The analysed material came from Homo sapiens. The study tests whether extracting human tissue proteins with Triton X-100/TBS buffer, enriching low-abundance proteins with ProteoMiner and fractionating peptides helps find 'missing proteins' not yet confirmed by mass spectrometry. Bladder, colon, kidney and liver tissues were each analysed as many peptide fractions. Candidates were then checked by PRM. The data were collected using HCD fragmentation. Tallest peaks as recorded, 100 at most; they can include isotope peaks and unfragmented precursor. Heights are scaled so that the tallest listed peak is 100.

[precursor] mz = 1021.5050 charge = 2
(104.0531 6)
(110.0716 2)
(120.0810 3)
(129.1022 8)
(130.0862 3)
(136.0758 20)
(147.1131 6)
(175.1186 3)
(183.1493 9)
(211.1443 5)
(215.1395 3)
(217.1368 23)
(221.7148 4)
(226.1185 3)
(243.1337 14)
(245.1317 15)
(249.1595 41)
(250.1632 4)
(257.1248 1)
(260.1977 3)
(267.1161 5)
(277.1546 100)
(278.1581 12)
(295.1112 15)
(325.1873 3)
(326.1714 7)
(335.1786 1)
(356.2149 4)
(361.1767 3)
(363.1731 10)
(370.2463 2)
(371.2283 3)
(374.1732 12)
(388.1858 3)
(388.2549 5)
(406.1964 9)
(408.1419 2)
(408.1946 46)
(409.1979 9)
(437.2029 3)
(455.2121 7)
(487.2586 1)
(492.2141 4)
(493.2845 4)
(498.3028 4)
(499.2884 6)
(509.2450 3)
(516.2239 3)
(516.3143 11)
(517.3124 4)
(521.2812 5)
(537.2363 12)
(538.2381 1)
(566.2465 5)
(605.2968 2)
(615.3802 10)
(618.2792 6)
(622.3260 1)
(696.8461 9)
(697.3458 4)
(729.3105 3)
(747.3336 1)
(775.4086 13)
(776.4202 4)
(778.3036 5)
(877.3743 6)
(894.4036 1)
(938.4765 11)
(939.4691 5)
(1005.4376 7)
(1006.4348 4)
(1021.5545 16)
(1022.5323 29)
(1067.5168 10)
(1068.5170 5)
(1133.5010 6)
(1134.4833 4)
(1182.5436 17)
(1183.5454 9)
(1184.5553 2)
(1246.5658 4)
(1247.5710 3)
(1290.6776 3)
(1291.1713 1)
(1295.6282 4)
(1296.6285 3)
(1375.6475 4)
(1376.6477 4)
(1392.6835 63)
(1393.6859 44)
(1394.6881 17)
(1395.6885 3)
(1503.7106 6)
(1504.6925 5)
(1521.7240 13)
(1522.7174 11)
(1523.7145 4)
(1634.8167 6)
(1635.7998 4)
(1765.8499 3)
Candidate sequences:
- IYMIEPIDEYC[Carbamidomethyl]VQQLK, probability 99%
Modified residues: carbamidomethylation on C11 | Calculated mass: 2040.9900 Da | Mass error: +2.6 ppm | Share of listed intensity explained: 81% | Bond coverage: 14 of 15 | Taxon: Homo sapiens | Measured neutral mass: 2040.995 Da | Residues the ladder does not order: I1-Y2
Fragment matches: 277.1546 (b(2)), 1392.6835 (y(11)), 408.1946 (b(3)), 1393.6859 (y(11) 13C), 249.1595 (a(2)), 217.1368 (int. MI-CO), 136.0758 (immonium Y), 1394.6881 (y(11) 13C2), 1182.5436 (y(9)), 245.1317 (int. MI), 295.1112 (int. YM), 243.1337 (int. IE), 1521.7240 (y(12)), 775.4086 (y(6)), 537.2363 (int. YMIE), 278.1581 (b(2) 13C), 374.1732 (int. MIE), 938.4765 (y(7)), 1522.7174 (y(12) 13C), 516.3143 (y(4)), 1067.5168 (y(8)), 615.3802 (y(5)), 696.8461 (y(11) 2+), 409.1979 (b(3) 13C), 1183.5454 (y(9) 13C), 183.1493 (int. PI-CO), 129.1022 (y(1)-H2O), 326.1714 (int. PID), 455.2121 (int. EPID), 1503.7106 (y(12)-H2O), 1634.8167 (y(13)), 147.1131 (y(1)), 618.2792 (int. PIDEY), 104.0531 (immonium M), 499.2884 (y(4)-NH3), 778.3036 (int. PIDEYC[Carbamidomethyl]), 267.1161 (int. YM-CO), 388.2549 (y(3)), 1504.6925 (y(12)-NH3), 1068.5170 (y(8) 13C), 521.2812 (b(4)), 211.1443 (int. PI), 697.3458 (y(11) 2+ 13C), 1375.6475 (y(11)-NH3), 1523.7145 (y(12) 13C2), 250.1632 (a(2) 13C), 1295.6282 (y(10)), 498.3028 (y(4)-H2O), 493.2845 (a(4)), 1376.6477 (y(11)-NH3 13C), 260.1977 (y(2)), 215.1395 (int. IE-CO), 1395.6885 (y(11) 13C3), 371.2283 (y(3)-NH3), 130.0862 (y(1)-NH3), 1765.8499 (y(14)), 516.2239 (int. C[Carbamidomethyl]VQQ), 1296.6285 (y(10) 13C), 370.2463 (y(3)-H2O), 408.1419 (int. DEY), 1184.5553 (y(9) 13C2), 538.2381 (int. YMIE 13C), 257.1248 (int. QQ)